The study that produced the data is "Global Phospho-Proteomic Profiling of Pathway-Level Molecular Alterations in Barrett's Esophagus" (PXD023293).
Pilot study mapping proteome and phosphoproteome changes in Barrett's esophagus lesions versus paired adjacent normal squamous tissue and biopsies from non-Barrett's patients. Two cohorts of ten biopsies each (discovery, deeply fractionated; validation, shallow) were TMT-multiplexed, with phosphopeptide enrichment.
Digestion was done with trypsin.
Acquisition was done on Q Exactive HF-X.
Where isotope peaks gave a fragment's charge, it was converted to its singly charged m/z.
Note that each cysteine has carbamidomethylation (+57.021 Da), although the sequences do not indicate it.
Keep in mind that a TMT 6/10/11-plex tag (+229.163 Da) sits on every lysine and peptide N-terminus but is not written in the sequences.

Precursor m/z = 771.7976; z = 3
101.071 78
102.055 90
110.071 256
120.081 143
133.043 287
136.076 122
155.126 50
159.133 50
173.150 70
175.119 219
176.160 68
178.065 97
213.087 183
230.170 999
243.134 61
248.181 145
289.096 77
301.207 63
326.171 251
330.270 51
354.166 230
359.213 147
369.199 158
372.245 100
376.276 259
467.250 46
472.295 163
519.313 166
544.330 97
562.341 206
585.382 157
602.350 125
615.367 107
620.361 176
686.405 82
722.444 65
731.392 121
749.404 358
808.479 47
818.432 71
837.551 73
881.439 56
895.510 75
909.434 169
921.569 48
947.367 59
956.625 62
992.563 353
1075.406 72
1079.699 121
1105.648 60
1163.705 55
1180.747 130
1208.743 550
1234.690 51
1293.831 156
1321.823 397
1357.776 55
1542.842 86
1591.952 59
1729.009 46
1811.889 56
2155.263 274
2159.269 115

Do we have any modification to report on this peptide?
None.

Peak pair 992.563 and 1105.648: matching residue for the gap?
The peaks are 113.085 apart, matching leucine or isoleucine (L/I) with residue mass 113.084.

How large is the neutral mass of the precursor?
It comes to 2312.371 Da, via (m/z − 1.00728) × 3.

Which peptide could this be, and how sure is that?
{"ELLHKELPSFVGEK": "99%"}

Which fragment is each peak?
y1 (376.28), y3 (562.34), y5 (808.48), y6 (895.51), y7 (992.56), y8 (1105.65), y9 (1234.69), y10 (1591.95), y11 (1729.01), b1 (359.21), b2 (472.30), b3 (585.38), b4 (722.44), b5 (1079.70), b6 (1208.74), b7 (1321.82), y3-H2O (544.33), a6 (1180.75), a7 (1293.83), E immonium (102.06), H immonium (110.07), F immonium (120.08), whole tag (230.17)